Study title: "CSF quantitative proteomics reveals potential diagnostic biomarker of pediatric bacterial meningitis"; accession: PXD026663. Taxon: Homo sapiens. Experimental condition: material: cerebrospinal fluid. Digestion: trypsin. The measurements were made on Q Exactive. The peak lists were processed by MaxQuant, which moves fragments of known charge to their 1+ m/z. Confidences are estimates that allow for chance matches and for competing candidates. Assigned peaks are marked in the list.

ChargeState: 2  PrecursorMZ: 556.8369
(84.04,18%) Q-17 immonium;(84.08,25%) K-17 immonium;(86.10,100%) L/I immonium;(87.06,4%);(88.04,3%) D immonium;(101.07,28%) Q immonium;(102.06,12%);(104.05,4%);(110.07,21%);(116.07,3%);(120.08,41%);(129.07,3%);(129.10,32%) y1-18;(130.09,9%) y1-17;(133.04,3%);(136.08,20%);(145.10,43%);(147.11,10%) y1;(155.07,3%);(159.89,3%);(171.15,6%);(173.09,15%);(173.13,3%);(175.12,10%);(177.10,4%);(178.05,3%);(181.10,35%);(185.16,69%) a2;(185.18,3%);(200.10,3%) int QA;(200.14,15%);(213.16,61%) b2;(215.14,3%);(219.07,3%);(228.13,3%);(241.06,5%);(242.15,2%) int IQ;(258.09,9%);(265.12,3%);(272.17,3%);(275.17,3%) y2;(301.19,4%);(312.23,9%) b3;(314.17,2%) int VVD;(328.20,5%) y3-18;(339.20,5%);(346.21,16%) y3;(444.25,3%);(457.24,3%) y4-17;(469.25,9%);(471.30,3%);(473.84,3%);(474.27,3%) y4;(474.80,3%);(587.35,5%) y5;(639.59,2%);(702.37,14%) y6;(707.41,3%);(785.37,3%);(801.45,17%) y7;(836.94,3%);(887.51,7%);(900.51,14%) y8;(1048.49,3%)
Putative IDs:
- VLVVDIQAQK (high)
Theoretical neutral mass: 1111.6601 Da
Precursor error: -0.8 ppm
Matched intensity: 58%
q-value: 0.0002
Source protein: Follistatin-related protein 4 (FSTL4, Q6MZW2)
Order not fixed by the main ion series: V1-L2